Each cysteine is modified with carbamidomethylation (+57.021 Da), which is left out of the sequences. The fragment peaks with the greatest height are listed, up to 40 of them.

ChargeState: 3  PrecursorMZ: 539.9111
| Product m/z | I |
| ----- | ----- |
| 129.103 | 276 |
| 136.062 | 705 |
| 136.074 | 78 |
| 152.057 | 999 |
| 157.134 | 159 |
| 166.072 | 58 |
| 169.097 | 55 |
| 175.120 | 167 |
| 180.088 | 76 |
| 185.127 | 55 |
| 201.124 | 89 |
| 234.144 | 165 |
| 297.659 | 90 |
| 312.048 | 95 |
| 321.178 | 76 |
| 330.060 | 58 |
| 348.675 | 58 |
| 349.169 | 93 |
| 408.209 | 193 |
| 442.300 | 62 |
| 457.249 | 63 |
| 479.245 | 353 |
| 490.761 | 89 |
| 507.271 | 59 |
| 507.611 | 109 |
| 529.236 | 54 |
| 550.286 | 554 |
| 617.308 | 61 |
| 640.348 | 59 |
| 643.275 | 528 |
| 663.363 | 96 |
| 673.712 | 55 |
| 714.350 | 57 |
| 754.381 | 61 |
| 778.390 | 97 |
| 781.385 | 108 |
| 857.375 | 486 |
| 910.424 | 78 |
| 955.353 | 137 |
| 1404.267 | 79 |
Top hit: S(ph)SRESNVDIAASSSK
Probability: 35%
Close rivals: SSRES(ph)NVDIAASSSK (35%); SS(ph)RESNVDIAASSSK (25%)
Protein: Glucose-6-phosphate exchanger SLC37A2 (Slc37a2, Q9WU81)
Position in protein: 263-277
Taxon: Mus musculus
Neutral mass: 1616.711 Da
Interpreted peaks for the leading candidate:
| m/z | ion |
|---|---|
| 129.103 | y1-H2O |
| 157.134 | int. IA-CO |
| 185.127 | int. IA |
| 234.144 | y2 |
| 321.178 | y3 |
| 408.209 | y4 |
| 479.245 | y5 |
| 529.236 | b5-H3PO4 |
| 550.286 | y6 |
| 643.275 | b6-H3PO4 |
| 663.363 | y7 |
| 778.390 | y8 |
| 857.375 | b8-H3PO4 |
| 955.353 | b8 |

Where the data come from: The sample was obtained from Mus musculus. The study asks which substrates the alternative p38 kinases p38γ and p38δ phosphorylate in LPS-stimulated macrophages, using mice expressing kinase-inactive p38γ and lacking p38δ (KIKO), double knockout mice and wild type. Peritoneal macrophages, unstimulated or LPS-stimulated, were compared by phosphoproteomics in triplicate. Digestion of the proteins employed trypsin. Acquisition instrument: Q Exactive HF.